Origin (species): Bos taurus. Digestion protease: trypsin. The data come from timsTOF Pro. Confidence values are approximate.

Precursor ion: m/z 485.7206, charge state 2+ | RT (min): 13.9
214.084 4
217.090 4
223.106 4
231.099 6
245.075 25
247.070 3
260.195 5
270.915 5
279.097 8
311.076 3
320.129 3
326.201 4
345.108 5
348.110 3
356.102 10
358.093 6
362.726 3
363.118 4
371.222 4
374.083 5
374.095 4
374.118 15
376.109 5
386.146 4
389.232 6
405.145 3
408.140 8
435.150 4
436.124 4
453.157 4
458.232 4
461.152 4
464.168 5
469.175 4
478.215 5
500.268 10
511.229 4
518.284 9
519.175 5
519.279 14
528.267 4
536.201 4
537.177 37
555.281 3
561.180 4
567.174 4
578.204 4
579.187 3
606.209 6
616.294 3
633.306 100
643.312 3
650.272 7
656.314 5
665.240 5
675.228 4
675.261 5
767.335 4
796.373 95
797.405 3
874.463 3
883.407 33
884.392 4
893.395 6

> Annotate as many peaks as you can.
[(260.20, "y_2 +IK"), (389.23, "y_3 +E"), (518.28, "y_4 +E"), (633.31, "y_5 +D"), (796.37, "y_6 +Y"), (883.41, "y_7 +S"), (453.16, "b_4"), (371.22, "y_3-H2O"), (500.27, "y_4-H2O"), (616.29, "y_5-NH3"), (320.13, "b_3-H2O"), (435.15, "b_4-H2O"), (245.08, "int DE"), (279.10, "int YD"), (374.12, "int DEE"), (408.14, "int YDE"), (537.18, "int YDEE")]

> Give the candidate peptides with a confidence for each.
SSYDEEIK
Reliability: 99%

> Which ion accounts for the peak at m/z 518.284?
m/z 518.284 represents y_4, namely the last 4 residues (EEIK), charge 1+.

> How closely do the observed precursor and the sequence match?
The calculated m/z equals 485.7218; accordingly, the error equals -2.5 ppm.

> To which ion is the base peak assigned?
That's y_5 at m/z 633.306, in other words the last 5 residues (DEEIK), charge 1+.

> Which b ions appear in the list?
b4.